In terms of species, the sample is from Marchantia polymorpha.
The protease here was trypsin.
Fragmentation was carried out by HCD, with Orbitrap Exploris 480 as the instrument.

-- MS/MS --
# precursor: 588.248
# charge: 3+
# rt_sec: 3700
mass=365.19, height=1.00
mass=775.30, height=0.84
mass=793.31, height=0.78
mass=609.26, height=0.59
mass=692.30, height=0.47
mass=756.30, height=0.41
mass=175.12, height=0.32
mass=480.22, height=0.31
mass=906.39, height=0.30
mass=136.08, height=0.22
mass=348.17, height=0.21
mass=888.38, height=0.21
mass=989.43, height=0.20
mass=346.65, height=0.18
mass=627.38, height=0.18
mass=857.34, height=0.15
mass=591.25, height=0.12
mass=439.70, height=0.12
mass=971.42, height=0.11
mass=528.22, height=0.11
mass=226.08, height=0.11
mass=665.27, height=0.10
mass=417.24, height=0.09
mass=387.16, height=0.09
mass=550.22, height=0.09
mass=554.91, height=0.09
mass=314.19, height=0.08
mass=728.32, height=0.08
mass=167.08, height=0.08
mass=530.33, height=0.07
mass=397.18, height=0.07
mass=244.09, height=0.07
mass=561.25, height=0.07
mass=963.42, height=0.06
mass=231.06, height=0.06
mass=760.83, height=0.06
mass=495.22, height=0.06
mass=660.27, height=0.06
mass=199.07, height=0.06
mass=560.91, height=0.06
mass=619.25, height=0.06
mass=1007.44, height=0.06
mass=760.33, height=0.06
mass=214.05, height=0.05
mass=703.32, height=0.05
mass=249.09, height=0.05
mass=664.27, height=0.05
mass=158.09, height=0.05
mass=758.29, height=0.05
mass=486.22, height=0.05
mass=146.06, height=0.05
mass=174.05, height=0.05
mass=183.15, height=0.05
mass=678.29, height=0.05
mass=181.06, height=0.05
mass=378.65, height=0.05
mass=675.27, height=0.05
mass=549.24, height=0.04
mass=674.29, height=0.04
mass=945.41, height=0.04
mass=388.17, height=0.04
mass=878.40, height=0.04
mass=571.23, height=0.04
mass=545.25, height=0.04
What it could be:
* ENYRDDLTM[+15.9949]EDW[+3.9949]R	good
Modified residues: oxidation on M9 and oxidation to kynurenine on W12
Chemical formula: C72H107N21O29S
Calculated monoisotopic mass: 1761.7264 Da
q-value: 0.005
Residues the ladder does not order: E1-N2, Y3-D5
Peaks accounted for:
Y immonium: 136.08
y1-NH3: 158.09
y1: 175.12
b2-H2O: 226.08
internal DD: 231.06
b2: 244.09
internal TM[+15.9949]: 249.09
y5-CH4SO++: 346.65
y2-NH3: 348.17
y2: 365.19
y5++: 378.65
internal RDD: 387.16
y3: 480.22
b8-H2O++: 495.22
b4-H2O: 545.25
internal YRDD: 550.22
y4-H2O: 591.25
y4: 609.26
b5-H2O: 660.27
b5: 678.29
y5-CH4SO: 692.30
y11-CH4SO++: 728.32
y5: 756.30
y11++: 760.33
y11++ 13C: 760.83
b6-H2O: 775.30
b6: 793.31
y6: 857.34
a7: 878.40
b7-H2O: 888.38
b7: 906.39
b8-H2O: 989.43
b8: 1007.44